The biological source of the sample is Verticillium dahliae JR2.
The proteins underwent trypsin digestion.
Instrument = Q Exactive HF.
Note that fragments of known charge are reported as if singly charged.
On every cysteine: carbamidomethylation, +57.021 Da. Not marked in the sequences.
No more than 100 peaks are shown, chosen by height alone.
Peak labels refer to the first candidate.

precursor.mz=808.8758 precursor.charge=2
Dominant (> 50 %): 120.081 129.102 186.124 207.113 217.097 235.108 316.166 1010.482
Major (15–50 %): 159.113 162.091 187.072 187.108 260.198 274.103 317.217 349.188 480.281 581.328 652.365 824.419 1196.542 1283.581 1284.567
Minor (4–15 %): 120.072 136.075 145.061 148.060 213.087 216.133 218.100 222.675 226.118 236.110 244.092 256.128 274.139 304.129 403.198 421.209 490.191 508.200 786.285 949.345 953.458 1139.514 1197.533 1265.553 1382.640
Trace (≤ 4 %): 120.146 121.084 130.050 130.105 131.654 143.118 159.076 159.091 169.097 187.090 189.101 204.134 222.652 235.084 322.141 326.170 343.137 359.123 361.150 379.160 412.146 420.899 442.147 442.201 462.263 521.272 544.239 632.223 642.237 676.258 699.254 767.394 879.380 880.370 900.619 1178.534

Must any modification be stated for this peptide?
Negative.

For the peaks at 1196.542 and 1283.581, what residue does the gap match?
Subtraction gives 87.039, which matches the residue mass of serine (S) (87.032).

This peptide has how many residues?
Length: 16 residues.

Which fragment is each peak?
260.198 y2, 317.217 y3, 480.281 y4, 581.328 y5, 652.365 y6, 767.394 y7, 824.419 y8, 953.458 y9, 1010.482 y10, 1139.514 y11, 1196.542 y12, 1283.581 y13, 1382.640 y14, 235.108 b2, 421.209 b4, 1178.534 y12-H2O, 1265.553 y13-H2O, 217.097 b2-H2O, 316.166 b3-H2O, 403.198 b4-H2O, 207.113 a2, 145.061 internal-SG, 159.076 internal-GE-CO, 159.113 internal-SV-CO, 169.097 internal-SV-H2O, 186.124 internal-GK, 187.072 internal-GE, 187.108 internal-SV, 244.092 internal-GEG, 256.128 internal-SVS-H2O, 274.103 internal-SGE, 274.139 internal-SVS, 304.129 internal-TYG-H2O, 322.141 internal-TYG, 349.188 internal-YGK, 359.123 internal-GEGD, 120.081 imm(F), 136.075 imm(Y), 121.084 imm(F) 13C, 218.100 b2-H2O 13C, 236.110 b2 13C

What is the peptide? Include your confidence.
FSVSGEGEGDATYGKL [0.99]